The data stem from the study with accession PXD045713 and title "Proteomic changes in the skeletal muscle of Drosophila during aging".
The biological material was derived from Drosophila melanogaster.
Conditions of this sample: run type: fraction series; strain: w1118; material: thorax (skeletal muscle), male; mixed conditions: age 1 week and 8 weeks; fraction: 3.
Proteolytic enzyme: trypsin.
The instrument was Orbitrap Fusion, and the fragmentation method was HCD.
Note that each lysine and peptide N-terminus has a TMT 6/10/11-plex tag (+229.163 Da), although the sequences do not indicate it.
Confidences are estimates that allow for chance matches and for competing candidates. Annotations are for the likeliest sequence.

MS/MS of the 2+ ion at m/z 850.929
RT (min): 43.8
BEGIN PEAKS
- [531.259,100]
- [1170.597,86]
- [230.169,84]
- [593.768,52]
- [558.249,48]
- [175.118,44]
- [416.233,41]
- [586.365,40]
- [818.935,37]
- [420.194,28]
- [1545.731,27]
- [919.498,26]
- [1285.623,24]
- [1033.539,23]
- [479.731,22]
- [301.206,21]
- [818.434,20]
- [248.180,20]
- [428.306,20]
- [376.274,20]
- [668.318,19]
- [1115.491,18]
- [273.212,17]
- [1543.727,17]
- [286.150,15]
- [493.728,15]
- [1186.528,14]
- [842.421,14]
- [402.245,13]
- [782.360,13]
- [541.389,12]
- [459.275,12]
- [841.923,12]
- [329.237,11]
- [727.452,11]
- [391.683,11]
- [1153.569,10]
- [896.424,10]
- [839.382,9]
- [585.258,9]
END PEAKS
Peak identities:
y1 +R 175.118
y3 +VQ 402.245
y5 +AI 586.365
y8 +GFE 919.498
y9 +N 1033.539
y10 +H 1170.597
y11 +D 1285.623
b1 +A 301.206
b2 +D 416.233
b3 +D 531.259
b4 +H 668.318
b5 +N 782.360
b6 +G 839.382
b6^2 420.194
b7^2 +F 493.728
b8 +E 1115.491
b8^2 558.249
b9 +A 1186.528
b9^2 593.768
y2-17 286.150
y10-17 1153.569
b9-17^2 585.258
a1 273.212
precursor-18^2 841.923
precursor-17^2 842.421
tag ion 230.169
Possible sequences: {"ADDHNGFEAIVQR": "almost certain"}
Modified residues: only the fixed ones
Chemical formula: C70[13C]4H114N21[15N]O24
Theoretical neutral mass: 1699.8481 Da
Source protein: Cuticular protein 30B (Cpr30B, Q9VLB1)
Residues: 79-91
Taxon: Drosophila melanogaster
Order not shown by the fragments: V11-Q12